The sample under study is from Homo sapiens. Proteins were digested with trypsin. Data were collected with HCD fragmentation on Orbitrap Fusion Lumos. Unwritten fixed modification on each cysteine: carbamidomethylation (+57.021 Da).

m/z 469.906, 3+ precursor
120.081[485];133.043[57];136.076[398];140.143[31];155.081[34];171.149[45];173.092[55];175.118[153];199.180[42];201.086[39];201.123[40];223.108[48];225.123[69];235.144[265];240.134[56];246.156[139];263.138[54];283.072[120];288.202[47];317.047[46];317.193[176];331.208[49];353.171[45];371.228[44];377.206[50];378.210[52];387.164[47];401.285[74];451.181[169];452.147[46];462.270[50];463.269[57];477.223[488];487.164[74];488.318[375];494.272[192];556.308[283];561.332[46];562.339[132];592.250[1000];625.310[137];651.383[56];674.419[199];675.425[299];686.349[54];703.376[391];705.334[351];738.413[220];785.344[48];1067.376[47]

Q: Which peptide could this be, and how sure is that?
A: KEIQGFLDCAAR
Estimated confidence: 0.99

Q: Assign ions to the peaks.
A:
* 120.081 = immonium F
* 133.043 = immonium C(cam)
* 175.118 = y1
* 240.134 = b2-H2O
* 246.156 = y2
* 317.193 = y3
* 353.171 = y6^2
* 371.228 = b3
* 477.223 = y4
* 556.308 = b5
* 592.250 = y5
* 686.349 = b6-NH3
* 703.376 = b6
* 705.334 = y6

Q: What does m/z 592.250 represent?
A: The annotation at m/z 592.250 is y5, which stands for the last 5 residues (DCAAR), charge 1+.

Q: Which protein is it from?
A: Small ribosomal subunit protein mS37 (CHCHD1, Q96BP2), residues 68 to 79.

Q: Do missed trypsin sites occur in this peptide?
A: 1 altogether: after K1.

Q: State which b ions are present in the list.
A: b3, b5 and b6.